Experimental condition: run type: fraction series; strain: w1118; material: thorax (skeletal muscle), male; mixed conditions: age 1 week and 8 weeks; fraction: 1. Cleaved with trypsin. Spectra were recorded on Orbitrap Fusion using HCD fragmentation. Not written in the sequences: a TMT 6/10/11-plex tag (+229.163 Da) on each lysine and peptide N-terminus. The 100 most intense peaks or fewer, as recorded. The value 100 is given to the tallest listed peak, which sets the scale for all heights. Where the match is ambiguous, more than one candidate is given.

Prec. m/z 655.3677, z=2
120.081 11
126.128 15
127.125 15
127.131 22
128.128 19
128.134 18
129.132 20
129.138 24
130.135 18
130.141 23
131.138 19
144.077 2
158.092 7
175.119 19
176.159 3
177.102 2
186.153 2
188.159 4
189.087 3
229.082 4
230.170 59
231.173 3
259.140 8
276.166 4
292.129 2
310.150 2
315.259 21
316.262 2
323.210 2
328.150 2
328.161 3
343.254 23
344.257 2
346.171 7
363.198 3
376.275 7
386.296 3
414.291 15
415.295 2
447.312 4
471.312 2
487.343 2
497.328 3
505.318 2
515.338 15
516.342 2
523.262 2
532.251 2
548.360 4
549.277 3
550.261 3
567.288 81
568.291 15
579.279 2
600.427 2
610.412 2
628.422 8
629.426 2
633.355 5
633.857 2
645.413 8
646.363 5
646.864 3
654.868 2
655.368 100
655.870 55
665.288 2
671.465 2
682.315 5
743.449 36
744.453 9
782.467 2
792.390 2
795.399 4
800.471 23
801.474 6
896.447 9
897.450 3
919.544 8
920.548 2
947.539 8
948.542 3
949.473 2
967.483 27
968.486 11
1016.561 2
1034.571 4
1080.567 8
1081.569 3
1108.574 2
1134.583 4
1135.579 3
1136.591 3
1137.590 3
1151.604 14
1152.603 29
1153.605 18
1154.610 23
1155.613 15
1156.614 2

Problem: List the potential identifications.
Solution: IATLDGFSTR [99%]

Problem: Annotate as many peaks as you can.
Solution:
* 120.081 = imm F
* 126.128 = tag reporter
* 127.125 = tag reporter
* 127.131 = tag reporter
* 128.128 = tag reporter
* 128.134 = tag reporter
* 129.132 = tag reporter
* 129.138 = tag reporter
* 130.135 = tag reporter
* 130.141 = tag reporter
* 131.138 = tag reporter
* 158.092 = y1-NH3+
* 175.119 = y1+
* 189.087 = internal-ST
* 230.170 = intact tag
* 231.173 = intact tag isotope
* 259.140 = y2-NH3+
* 276.166 = y2+
* 292.129 = internal-GFS
* 315.259 = a1+
* 316.262 = a1+ isotope
* 343.254 = b1+
* 344.257 = b1+ isotope
* 346.171 = y3-NH3+
* 363.198 = y3+
* 386.296 = a2+
* 414.291 = b2+
* 415.295 = b2+ isotope
* 487.343 = a3+
* 497.328 = b3-H2O+
* 515.338 = b3+
* 516.342 = b3+ isotope
* 549.277 = y5-H2O+
* 550.261 = y5-NH3+
* 567.288 = y5+
* 568.291 = y5+ isotope
* 600.427 = a4+
* 610.412 = b4-H2O+
* 628.422 = b4+
* 629.426 = b4+ isotope
* 646.363 = precursor-H2O++
* 646.864 = precursor-H2O++ isotope
* 655.368 = precursor++
* 655.870 = precursor++ isotope
* 665.288 = y6-NH3+
* 682.315 = y6+
* 743.449 = b5+
* 744.453 = b5+ isotope
* 782.467 = b6-H2O+
* 795.399 = y7+
* 800.471 = b6+
* 801.474 = b6+ isotope
* 896.447 = y8+
* 897.450 = y8+ isotope
* 919.544 = a7+
* 920.548 = a7+ isotope
* 947.539 = b7+
* 948.542 = b7+ isotope
* 949.473 = y9-H2O+
* 967.483 = y9+
* 968.486 = y9+ isotope
* 1016.561 = b8-H2O+
* 1034.571 = b8+

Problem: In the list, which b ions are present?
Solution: b1, b2, b3, b4, b5, b6, b7 and b8.

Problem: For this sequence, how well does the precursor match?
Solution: Theory gives m/z 655.3693; the error is then -2.4 ppm.

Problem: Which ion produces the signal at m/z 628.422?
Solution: m/z 628.422 is due to b4+, that is, the first 4 residues (IATL), charge 1+.

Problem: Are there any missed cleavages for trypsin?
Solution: None.